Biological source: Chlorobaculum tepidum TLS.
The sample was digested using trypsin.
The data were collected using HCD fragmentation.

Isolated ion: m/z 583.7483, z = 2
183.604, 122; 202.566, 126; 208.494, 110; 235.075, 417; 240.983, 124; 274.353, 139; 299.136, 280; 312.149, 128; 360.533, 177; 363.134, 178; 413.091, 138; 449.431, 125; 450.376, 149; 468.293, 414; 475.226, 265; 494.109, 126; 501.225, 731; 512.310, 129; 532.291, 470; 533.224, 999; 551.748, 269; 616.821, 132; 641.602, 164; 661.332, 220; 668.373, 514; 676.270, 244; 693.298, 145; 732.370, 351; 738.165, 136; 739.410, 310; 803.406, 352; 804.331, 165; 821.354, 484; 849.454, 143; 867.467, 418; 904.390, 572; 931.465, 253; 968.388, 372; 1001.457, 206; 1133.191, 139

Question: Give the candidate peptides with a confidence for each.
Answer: TPM(ox)QW(diox)NADR (0.90)

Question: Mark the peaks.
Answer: 475.226 y4, 693.298 y5, 821.354 y6, 968.388 y7, 533.224 y8^2+, 676.270 y5-NH3, 804.331 y6-NH3, 904.390 y7-CH4SO, 501.225 y8-CH4SO^2+, 551.748 precursor-CH4SO^2+

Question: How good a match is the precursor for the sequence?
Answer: -0.1 ppm, based on a calculated m/z of 583.7484.